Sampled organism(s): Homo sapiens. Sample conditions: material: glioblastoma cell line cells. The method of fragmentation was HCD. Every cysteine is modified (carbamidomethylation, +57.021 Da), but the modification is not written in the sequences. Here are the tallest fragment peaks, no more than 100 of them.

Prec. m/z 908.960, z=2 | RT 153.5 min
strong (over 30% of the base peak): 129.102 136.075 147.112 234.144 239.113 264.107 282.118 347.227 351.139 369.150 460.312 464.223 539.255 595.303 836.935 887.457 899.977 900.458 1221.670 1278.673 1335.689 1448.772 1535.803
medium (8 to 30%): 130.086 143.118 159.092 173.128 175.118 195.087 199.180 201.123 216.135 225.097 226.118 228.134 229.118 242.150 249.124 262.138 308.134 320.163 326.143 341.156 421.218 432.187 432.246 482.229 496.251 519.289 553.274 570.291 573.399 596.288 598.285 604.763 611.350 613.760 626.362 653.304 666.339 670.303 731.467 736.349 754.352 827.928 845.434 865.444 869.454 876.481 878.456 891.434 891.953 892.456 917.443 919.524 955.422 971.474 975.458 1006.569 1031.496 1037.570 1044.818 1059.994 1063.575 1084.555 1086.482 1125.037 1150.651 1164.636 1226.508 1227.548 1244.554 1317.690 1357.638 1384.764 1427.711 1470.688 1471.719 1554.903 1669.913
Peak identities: y1-H2O+ at 129.102, y1-NH3+ at 130.086, y1+ at 147.112, int(SL-CO) at 173.128, int(SL) at 201.123, y2-H2O+ at 216.135, int(HS) at 225.097, int(LGG) at 228.134, y2+ at 234.144, b2-H2O+ at 264.107, b2+ at 282.118, a3+ at 341.156, y3+ at 347.227, b3-H2O+ at 351.139, b3+ at 369.150, y4+ at 460.312, b4-H2O+ at 464.223, b4+ at 482.229, b5+ at 539.255, y5+ at 573.399, b6+ at 596.288, b14-H2O++ at 613.760, b7+ at 653.304, b15-H2O++ at 670.303, y7+ at 731.467, b8-H2O+ at 736.349, b8+ at 754.352, y18-H2O++ at 827.928, y18++ at 836.935, parent-NH3++ at 900.458, y9+ at 919.524, b11+ at 955.422, y10+ at 1006.569, y11+ at 1063.575, b12+ at 1086.482, y12+ at 1164.636, y13+ at 1221.670, b14-H2O+ at 1226.508, b14+ at 1244.554, y14+ at 1278.673, y15-H2O+ at 1317.690, y15+ at 1335.689, b15+ at 1357.638, y16+ at 1448.772, b16+ at 1470.688, y17+ at 1535.803
Peptide matches:
1. (carb)-THSLGGGTGSGMGTLLLSK 0.50
2. (carb)-THSLGGGTGSGMGTLLISK 0.50
These differ only by I and L, which have the same mass.